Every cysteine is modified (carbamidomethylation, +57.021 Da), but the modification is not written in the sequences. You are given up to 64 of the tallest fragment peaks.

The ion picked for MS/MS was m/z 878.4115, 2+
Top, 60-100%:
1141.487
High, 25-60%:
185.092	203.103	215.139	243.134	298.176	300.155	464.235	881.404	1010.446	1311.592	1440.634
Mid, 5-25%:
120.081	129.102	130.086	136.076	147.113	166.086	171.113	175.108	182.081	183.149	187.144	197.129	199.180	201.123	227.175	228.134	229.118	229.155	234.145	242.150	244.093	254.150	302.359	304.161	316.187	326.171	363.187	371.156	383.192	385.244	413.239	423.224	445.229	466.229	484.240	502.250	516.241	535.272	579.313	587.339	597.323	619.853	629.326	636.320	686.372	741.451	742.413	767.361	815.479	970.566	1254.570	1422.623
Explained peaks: y1-H2O at 129.102, y1-NH3 at 130.086, y1 at 147.113, int GI at 171.113, a2 at 175.108, b2-H2O at 185.092, int TI-CO at 187.144, int TI-H2O at 197.129, b2 at 203.103, int TI at 215.139, y2 at 234.145, int IE at 243.134, int EN at 244.093, b3-H2O at 298.176, int IEG at 300.155, b3 at 316.187, y3 at 363.187, int IEGI at 413.239, b4 at 445.229, y4 at 464.235, b5-H2O at 484.240, b5 at 502.250, y5 at 535.272, b6-H2O at 597.323, y6 at 636.320, y7 at 767.361, y8 at 881.404, y9 at 1010.446, y10 at 1141.487, y11 at 1254.570, y12 at 1311.592, y13-H2O at 1422.623, y13 at 1440.634
Shortlist:
* TTIEGIMENMTATESK [99%]
Modifications: none; Formula: C71H122N18O29S2; Calculated mass: 1754.8067 Da; Precursor mass error: +1.0 ppm; Source protein: Translation initiation factor IF-2 (infB, Q5ZRV4); Protein positions: 651-666; Order taken from the database: none

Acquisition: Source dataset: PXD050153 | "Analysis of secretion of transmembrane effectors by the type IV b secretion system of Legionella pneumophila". The sample is from Legionella pneumophila. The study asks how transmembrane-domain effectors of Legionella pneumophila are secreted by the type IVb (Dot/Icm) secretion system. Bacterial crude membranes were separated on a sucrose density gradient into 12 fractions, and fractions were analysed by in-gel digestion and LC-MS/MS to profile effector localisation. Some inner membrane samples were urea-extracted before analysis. The peptides come from proteins digested with trypsin. Spectra from Q Exactive, fragmentation method HCD.